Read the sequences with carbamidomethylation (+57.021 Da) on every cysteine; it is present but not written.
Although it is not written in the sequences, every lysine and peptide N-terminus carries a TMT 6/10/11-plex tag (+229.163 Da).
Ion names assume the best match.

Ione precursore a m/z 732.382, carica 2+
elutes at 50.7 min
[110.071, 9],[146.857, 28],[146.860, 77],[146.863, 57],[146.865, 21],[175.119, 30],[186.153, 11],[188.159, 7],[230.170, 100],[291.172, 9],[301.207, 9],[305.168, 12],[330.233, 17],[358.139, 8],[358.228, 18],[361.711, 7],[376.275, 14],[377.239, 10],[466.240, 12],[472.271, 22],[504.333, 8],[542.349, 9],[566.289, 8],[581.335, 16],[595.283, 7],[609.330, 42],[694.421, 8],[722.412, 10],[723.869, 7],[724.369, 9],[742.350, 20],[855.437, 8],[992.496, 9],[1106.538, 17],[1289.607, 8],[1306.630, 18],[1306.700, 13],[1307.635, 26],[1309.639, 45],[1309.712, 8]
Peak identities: {"y1": 175.119, "y3": 466.240, "y4": 595.283, "y5": 742.350, "y6": 855.437, "y7": 992.496, "y8": 1106.538, "b1": 358.228, "b2": 472.271, "b3": 609.330, "b4": 722.412, "b4++": 361.711, "a1": 330.233, "a3": 581.335, "a4": 694.421, "precursor-NH3++": 723.869, "imm. H": 110.071, "intact tag": 230.170, "precursor-NH3++ 13C": 724.369}
Interpretation: QNHLFEQYR 99%
Matched intensity: 48% | Protein's organism: Homo sapiens | Neutral mass: 1462.749 Da

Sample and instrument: Species listed for the study: Homo sapiens and Bos taurus. Conditions of this sample: strain: MM.1S; material: cells. Peptides were generated by digestion with trypsin. Data were collected with HCD fragmentation on Orbitrap Fusion Lumos.